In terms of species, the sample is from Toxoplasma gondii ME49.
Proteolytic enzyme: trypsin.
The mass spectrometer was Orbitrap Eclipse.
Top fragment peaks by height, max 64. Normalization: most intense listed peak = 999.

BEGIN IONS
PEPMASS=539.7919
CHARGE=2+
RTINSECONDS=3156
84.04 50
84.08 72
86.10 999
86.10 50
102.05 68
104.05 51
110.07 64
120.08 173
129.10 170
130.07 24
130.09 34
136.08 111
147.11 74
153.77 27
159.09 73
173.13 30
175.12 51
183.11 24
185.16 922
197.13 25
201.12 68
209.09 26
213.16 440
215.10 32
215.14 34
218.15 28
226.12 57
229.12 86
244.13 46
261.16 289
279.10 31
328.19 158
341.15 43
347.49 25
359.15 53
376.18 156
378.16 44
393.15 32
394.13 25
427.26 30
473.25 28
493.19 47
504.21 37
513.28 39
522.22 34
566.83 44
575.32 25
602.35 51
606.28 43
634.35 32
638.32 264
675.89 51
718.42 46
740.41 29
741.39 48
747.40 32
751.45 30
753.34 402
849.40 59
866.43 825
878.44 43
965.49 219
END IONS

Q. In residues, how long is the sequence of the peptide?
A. 9 residues long.

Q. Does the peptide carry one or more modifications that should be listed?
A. No, none.

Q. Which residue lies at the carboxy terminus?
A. Lysine, K.

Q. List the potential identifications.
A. IVIDVYDNK [99%]

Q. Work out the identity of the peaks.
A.
Imm-L/I 86.10
a2 185.16
y7 866.43
b2 213.16
y6 753.34
y2 261.16
y5 638.32
y8 965.49
y1-H2O 129.10
VID internal 328.19
y3 376.18
Imm-Y 136.08
ID internal 229.12
y1 147.11
Imm-K-NH3 84.08
ID-CO internal 201.12
y7-NH3 849.40
y3-NH3 359.15
DVYD internal 493.19
y2-NH3 244.13
DVY internal 378.16
y1-NH3 130.09
y4-NH3 522.22
DV internal 215.10
YD internal 279.10
VIDV internal 427.26